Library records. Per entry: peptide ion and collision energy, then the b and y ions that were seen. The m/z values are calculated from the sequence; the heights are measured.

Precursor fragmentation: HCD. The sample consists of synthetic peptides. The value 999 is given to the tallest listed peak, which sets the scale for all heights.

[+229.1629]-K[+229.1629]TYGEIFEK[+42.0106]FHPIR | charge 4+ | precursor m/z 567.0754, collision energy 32
[
175.119; 160 y1
261.661; 170 y4^2
294.218; 80 b1^2
335.195; 60 y5^2
344.742; 40 b2^2
385.256; 999 y3
420.248; 140 y6^2
426.273; 70 b3^2
454.784; 40 b4^2
484.769; 30 y7^2
519.305; 400 b5^2
522.315; 480 y4
532.973; 40 b9^3
558.303; 100 y8^2
575.847; 599 b6^2
627.682; 230 b11^3
649.381; 370 b7^2
660.033; 40 b12^3
669.383; 310 y5
713.903; 539 b8^2
798.956; 529 b9^2
839.489; 90 y6
872.490; 210 b10^2
968.531; 70 y7
1115.600; 40 y8
]

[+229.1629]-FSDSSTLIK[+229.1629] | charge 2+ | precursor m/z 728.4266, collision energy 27
[
376.276; 889 y1
377.239; 360 b1
464.271; 130 b2
489.360; 270 y2
579.298; 999 b3
602.444; 120 y3
666.330; 80 b4
703.492; 80 y4
753.362; 70 b5
790.524; 60 y5
854.409; 70 b6
877.556; 430 y6
967.493; 110 b7
1079.615; 130 y8
1080.578; 210 b8
]

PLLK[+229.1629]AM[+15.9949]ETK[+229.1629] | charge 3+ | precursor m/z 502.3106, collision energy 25
[
211.144; 521 b2
324.228; 130 b3
341.247; 739 b4^2
376.276; 739 y1
376.765; 391 b5^2
377.204; 87 y4^2
450.283; 261 b6^2
514.804; 261 b7^2
565.328; 87 b8^2
591.352; 739 y6^2
606.366; 652 y3
647.894; 999 y7^2
704.436; 217 y8^2
752.523; 87 b5
753.401; 304 y4
824.439; 304 y5
]

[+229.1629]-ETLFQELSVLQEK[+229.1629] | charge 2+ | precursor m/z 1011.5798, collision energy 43
[
359.213; 839 b1
376.276; 380 y1
460.260; 999 b2
505.318; 210 y2
573.345; 639 b3
633.377; 130 y3
720.413; 360 b4
746.461; 140 y4
845.529; 40 y5
848.472; 290 b5
932.561; 50 y6
977.514; 280 b6
1090.598; 70 b7
1174.688; 20 y8
1177.630; 50 b8
]

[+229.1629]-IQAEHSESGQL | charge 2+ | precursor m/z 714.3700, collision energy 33
[
132.102; 10 y1
260.160; 90 y2
317.182; 30 y3
343.254; 80 b1
404.214; 60 y4
404.729; 390 b5^2
448.245; 410 b6^2
471.313; 80 b2
512.767; 719 b7^2
542.350; 70 b3
556.283; 569 b8^2
584.793; 569 b9^2
620.289; 50 y6
648.823; 999 b10^2
671.393; 470 b4
757.348; 60 y7
808.451; 260 b5
886.390; 10 y8
895.484; 100 b6
1024.526; 80 b7
1085.486; 10 y10
1111.558; 30 b8
1168.580; 60 b9
]

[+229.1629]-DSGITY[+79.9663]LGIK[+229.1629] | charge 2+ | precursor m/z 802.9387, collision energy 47
[
345.197; 919 b1
376.276; 979 y1
432.229; 390 b2
489.251; 999 b3
489.360; 190 y2
546.381; 400 y3
602.335; 500 b4
659.465; 130 y4
703.382; 450 b5
946.412; 110 b6
1059.496; 50 b7
]

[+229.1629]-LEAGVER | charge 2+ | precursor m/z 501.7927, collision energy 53
[
175.119; 999 y1
304.162; 70 y2
343.254; 290 b1
403.230; 20 y3
460.251; 40 y4
472.297; 480 b2
531.289; 110 y5
543.334; 260 b3
600.355; 290 b4
660.331; 20 y6
]